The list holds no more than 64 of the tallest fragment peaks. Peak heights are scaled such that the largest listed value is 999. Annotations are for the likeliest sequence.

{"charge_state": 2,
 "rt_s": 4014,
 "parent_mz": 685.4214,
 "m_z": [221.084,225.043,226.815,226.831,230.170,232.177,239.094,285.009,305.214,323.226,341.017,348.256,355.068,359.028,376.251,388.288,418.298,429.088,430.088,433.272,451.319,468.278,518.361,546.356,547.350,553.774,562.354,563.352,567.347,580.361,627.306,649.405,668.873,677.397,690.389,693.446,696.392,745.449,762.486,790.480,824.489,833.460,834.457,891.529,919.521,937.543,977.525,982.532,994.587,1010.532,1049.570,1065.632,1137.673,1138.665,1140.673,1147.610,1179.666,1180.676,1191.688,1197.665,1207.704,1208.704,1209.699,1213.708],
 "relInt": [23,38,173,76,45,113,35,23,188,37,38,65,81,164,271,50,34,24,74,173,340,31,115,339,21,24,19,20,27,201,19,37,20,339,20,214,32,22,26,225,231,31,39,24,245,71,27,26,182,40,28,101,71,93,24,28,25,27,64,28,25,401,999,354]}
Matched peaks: 451.319 -> y1 +K(tmtpro), 580.361 -> y2 +E, 693.446 -> y3 +L, 824.489 -> y4 +M, 994.587 -> y6 +GL, 376.251 -> b1 +(tmtpro)-A, 433.272 -> b2 +G, 546.356 -> b3 +L, 677.397 -> b4 +M, 790.480 -> b5 +L, 919.521 -> b6 +E, 562.354 -> y2-H2O, 348.256 -> a1, 518.361 -> a3, 649.405 -> a4, 762.486 -> a5, 891.529 -> a6, 305.214 -> intact tag
Sequences that fit:
1) (tmtpro)-AGLMLEK(tmtpro) (confidence 99%)
Chemical formula: C49[13C]14H110N10[15N]4O16S; Mass error: -1.0 ppm; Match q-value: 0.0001; Measured neutral mass: 1368.828 Da; Residues whose order the peaks leave open: none

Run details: Enzyme: trypsin. The instrument was Orbitrap Fusion Lumos.